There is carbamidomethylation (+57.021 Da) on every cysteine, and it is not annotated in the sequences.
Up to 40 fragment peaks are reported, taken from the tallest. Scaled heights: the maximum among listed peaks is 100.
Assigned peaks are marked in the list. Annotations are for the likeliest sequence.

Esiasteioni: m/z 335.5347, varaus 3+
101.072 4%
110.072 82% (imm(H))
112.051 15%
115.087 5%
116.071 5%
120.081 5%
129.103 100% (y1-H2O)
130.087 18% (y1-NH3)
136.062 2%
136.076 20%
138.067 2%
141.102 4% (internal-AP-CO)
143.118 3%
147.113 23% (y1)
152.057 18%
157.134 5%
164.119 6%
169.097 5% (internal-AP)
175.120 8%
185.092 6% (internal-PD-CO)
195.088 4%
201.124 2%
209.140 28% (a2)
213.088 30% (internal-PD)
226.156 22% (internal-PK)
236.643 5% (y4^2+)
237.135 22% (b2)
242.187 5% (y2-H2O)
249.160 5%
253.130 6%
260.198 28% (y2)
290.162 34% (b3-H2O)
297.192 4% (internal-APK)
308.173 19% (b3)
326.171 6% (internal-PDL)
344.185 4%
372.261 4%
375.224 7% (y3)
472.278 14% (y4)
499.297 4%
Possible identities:
1. HVAPKPDLK: near certain, 99%
PTMs: none
Molecular formula: C46H77N13O12
Monoisotopic mass: 1003.5815 Da
Error: +0.8 ppm
Explained intensity: 78%
Cleavages seen: 6 of 8
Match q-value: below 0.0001
Protein: Uncharacterized protein (NCU02272, Q7S594)
Location: 188-196
Taxon: Neurospora crassa
Residues whose order the peaks leave open: H1-V2, P4-K5

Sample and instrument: Material from Neurospora crassa was analysed. The sample: strain: FGSC 2489; genotype: wild type; medium: Vogel's salts, pre-grown on 2% sucrose; treatment: cellobiose; dose: 0.5%; time: 2 minute. The proteins had been digested by trypsin. What were the spectra measured on? Q Exactive.